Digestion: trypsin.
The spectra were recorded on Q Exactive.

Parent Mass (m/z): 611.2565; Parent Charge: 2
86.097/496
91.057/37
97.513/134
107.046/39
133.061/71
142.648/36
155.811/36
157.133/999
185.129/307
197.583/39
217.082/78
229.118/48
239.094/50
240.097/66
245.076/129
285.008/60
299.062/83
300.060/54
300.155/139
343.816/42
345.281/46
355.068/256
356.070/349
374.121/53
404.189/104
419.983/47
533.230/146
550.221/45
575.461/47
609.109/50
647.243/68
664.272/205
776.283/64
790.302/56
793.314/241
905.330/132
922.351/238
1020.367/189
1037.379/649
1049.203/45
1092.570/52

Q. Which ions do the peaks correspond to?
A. 133.061 -> y1, 404.189 -> y3, 533.230 -> y4, 664.272 -> y5, 793.314 -> y6, 922.351 -> y7, 1037.379 -> y8, 185.129 -> b2, 300.155 -> b3, 647.243 -> y5-NH3, 776.283 -> y6-NH3, 905.330 -> y7-NH3, 157.133 -> a2, 217.082 -> DE-CO internal, 229.118 -> LD internal, 245.076 -> DE internal, 374.121 -> DEE internal, 86.097 -> L/I immonium

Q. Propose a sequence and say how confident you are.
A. ALDEEMERDN (prob. 99%)

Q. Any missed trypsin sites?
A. The missed-cleavage count is 1, with no cut after R8.

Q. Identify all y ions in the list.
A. y1, y3, y4, y5, y6, y7 and y8.

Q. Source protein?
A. Pyruvate dehydrogenase E1 component subunit beta (C3747_20g79, A0A2V2XA32, Trypanosoma cruzi), residues 31 to 40; number of other genes with the same peptide: 1.